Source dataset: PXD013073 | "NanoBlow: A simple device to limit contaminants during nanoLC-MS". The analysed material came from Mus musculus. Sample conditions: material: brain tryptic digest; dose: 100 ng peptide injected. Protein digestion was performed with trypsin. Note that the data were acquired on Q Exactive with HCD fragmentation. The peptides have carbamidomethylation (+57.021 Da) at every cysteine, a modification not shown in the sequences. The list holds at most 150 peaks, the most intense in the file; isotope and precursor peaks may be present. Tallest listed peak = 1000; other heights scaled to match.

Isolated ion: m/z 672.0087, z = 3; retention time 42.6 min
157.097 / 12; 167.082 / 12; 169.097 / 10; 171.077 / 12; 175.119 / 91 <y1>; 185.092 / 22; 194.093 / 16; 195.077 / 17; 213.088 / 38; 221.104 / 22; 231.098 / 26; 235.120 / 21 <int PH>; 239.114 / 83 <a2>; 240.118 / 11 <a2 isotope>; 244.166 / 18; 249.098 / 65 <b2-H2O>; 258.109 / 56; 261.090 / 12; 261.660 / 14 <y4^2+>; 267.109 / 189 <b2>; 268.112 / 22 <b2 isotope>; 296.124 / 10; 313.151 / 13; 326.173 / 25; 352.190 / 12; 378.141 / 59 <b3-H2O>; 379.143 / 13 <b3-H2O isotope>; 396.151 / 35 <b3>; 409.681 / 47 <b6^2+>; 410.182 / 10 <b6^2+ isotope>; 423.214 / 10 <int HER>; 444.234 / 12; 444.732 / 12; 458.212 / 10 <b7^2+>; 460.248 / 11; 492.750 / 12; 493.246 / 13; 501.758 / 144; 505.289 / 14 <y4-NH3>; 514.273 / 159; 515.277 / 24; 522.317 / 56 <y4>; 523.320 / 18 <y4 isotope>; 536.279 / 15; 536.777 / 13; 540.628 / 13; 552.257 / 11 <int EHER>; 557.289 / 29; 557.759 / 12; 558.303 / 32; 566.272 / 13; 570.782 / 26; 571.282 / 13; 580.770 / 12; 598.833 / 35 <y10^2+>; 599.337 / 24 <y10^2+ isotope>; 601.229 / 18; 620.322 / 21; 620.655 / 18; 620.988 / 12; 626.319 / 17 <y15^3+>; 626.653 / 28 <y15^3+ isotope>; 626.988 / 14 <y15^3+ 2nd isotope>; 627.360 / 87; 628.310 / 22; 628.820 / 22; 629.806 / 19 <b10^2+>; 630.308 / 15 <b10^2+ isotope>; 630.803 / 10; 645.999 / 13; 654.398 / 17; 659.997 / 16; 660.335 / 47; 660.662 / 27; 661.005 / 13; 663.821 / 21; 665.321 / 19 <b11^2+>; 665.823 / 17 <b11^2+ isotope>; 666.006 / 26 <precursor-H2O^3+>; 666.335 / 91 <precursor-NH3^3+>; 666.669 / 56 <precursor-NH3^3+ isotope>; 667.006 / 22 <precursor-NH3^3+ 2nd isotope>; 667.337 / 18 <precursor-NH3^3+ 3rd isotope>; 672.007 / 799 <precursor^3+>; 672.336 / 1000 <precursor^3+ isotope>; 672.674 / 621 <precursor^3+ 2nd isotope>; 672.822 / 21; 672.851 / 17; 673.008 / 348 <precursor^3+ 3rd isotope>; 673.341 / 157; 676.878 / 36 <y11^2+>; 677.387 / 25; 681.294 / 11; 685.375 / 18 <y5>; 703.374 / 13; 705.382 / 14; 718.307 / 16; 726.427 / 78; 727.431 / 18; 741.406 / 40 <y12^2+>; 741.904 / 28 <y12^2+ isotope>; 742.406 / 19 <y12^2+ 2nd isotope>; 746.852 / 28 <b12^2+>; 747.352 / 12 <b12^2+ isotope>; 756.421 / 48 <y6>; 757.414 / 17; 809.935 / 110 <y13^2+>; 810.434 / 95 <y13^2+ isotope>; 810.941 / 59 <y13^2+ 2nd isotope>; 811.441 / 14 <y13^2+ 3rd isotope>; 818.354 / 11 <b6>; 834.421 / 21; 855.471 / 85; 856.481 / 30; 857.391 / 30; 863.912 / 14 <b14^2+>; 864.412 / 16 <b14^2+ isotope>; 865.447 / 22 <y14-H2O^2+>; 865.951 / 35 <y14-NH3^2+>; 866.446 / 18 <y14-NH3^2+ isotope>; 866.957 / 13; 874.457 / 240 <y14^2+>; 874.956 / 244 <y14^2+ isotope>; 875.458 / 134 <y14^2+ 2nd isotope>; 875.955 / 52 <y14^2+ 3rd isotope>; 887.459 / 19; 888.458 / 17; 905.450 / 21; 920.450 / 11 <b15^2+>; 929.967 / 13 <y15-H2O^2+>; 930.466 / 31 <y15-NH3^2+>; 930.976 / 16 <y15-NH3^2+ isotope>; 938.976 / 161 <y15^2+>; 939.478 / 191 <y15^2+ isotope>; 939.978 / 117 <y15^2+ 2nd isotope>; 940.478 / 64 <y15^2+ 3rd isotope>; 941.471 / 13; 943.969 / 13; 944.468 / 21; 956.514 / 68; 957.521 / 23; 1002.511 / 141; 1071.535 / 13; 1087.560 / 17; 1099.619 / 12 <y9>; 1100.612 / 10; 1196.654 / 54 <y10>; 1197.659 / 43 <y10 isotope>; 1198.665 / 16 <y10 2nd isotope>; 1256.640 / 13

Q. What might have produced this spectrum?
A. HEEHERPPFVAYPHLR (prob. 0.99)